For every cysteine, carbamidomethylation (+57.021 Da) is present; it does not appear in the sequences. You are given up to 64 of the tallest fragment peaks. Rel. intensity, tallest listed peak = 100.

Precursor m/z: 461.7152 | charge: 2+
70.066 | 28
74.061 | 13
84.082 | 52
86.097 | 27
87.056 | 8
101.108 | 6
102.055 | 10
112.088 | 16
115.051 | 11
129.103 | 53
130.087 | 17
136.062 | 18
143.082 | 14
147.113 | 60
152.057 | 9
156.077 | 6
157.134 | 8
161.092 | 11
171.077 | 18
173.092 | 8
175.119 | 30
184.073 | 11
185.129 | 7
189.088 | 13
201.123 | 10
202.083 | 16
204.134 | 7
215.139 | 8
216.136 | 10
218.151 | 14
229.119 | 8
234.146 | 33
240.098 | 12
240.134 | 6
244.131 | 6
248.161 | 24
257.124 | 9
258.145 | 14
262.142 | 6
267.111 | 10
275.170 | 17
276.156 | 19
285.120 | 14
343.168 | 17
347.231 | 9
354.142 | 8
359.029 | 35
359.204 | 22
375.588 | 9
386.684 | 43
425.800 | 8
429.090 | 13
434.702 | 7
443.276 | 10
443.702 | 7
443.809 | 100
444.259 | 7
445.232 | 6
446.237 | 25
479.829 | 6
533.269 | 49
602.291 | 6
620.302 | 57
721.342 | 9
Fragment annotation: y1 +R (175.119), y3 +PS (359.204), y4 +S (446.237), y5 +S (533.269), y6 +S (620.302), b2 +GG (115.051), b3 +S (202.083), y6-H2O (602.291), b3-H2O (184.073), b4-H2O (285.120), a2 (87.056), imm P (70.066), imm T (74.061), imm R-NH3 (112.088)
Peptide candidates:
- GGSTSSSPSR, 0.99
Elemental formula: C34H59N13O17 | Mass error: +0.7 ppm | Share of listed intensity explained: 27% | Backbone bonds with an ion: 7 of 9 | Measured neutral mass: 921.416 Da

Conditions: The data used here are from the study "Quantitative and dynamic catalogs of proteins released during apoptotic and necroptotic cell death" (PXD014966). Organism of origin: Homo sapiens. The study maps proteins released by human myeloid cells undergoing TNF-induced apoptosis or necroptosis using label-free proteomics in time-course experiments. These runs are total proteomes of cells treated with vehicle, a caspase inhibitor, or TNF plus a SMAC mimetic for 1 to 7 hours. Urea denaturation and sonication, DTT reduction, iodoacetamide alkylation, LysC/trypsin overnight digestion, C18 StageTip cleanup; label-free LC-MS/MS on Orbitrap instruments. Sample details: treatment: vehicle (DMSO); time: 7 h; method: label-free. The digestion used trypsin. Fragmentation method: HCD.